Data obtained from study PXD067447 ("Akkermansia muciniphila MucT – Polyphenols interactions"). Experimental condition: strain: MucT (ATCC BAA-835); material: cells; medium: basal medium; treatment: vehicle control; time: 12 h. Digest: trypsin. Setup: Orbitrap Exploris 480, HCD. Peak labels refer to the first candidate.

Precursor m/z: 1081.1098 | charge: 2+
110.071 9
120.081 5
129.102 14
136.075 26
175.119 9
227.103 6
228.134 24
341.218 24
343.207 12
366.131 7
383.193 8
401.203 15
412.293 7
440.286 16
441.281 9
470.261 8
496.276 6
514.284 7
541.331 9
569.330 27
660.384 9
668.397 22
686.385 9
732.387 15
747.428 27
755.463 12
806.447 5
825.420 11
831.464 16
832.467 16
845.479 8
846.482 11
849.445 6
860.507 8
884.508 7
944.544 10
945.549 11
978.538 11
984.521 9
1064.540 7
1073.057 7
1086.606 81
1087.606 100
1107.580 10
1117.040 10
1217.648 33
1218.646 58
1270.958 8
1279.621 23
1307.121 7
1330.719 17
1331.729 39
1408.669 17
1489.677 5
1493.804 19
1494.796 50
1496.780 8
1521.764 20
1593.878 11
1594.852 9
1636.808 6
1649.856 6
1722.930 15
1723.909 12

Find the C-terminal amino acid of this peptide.
Arginine, written R.

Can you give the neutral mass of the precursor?
2160.205 Da; that is (m/z − 1.00728) times 2.

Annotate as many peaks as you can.
175.119: y(1) +R | 343.207: y(3) +PA | 747.428: y(7) | 860.507: y(8) +I | 1086.606: y(10) +PE | 1217.648: y(11) +M | 1330.719: y(12) +I | 1493.804: y(13) +Y | 228.134: b(3) +GAV | 341.218: b(4) +L | 440.286: b(5) +V | 569.330: b(6) +E | 668.397: b(7) +V | 831.464: b(8) +Y | 944.544: b(9) +I | 412.293: a(5) | 541.331: a(6) | 110.071: immonium H | 136.075: immonium Y | 832.467: b(8) 13C | 945.549: b(9) 13C | 1087.606: y(10) 13C

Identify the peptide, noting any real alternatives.
GAVLVEVYIMPEIPGHLPAR [0.90]

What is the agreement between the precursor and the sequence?
Taking 1081.0955 as the calculated m/z, the error equals +13.2 ppm.

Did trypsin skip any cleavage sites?
No site was missed.

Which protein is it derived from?
Uncharacterized protein (Amuc_0520, B2UNY8), residues 249 to 268.